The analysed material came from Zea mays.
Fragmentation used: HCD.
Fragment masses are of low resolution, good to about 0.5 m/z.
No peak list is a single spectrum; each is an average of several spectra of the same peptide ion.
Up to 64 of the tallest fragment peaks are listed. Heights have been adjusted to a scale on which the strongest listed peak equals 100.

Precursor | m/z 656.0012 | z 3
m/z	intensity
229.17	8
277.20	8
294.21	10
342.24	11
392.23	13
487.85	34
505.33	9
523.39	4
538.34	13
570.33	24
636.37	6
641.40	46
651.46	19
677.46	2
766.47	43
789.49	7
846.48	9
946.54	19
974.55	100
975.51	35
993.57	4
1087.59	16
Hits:
* RHFEAFGEILDLYMPK: 99%
Modifications: none
Chemical formula: C92H136N22O24S
Theoretical neutral mass: 1964.9819 Da
Intensity explained: 83%
Stretches of unproven order: R1-H2, F3-E4, F6-E8, Y13-K16
Annotation: b2-NH3 277.20, b2 294.21, b8++ 487.85, y4 538.34, b4 570.33, b5 641.40, y5 651.46, y6 766.47, a8 946.54, b8 974.55, b8 13C 975.51, b9 1087.59